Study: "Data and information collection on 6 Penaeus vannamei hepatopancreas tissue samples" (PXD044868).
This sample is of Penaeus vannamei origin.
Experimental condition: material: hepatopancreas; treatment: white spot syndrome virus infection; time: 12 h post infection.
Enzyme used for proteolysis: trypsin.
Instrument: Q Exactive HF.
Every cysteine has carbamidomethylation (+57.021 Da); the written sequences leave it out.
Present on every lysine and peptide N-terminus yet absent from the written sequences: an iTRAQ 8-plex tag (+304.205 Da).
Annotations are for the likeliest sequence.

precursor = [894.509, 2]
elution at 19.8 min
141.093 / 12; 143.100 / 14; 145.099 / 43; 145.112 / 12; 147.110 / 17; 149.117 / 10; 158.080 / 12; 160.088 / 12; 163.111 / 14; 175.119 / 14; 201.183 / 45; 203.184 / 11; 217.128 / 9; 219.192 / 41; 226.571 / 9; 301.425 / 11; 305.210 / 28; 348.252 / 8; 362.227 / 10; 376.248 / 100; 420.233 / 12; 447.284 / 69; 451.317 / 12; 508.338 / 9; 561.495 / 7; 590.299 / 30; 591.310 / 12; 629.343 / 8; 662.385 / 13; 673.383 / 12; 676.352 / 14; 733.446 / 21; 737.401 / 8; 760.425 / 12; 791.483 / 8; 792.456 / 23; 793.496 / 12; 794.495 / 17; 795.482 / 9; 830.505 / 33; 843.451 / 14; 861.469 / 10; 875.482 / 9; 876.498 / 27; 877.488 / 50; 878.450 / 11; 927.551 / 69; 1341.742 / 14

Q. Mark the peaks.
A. 451.317 = y1+ +K, 508.338 = y2+ +G, 733.446 = y4+ +PQ, 830.505 = y5+ +P, 927.551 = y6+ +P, 1341.742 = y10+, 376.248 = b1+ +A, 447.284 = b2+ +A, 673.383 = b4+ +PE, 760.425 = b5+ +S, 861.469 = b6+ +T, 843.451 = b6-H2O+, 348.252 = a1+, 305.210 = intact tag

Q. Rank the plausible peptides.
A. AAPESTPPPQGK [confident, 99%]

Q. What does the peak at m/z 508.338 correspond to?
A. The peak at m/z 508.338 is the ion y2+, which here means the last 2 residues (GK), charge 1+.

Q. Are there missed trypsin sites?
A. Count: 0.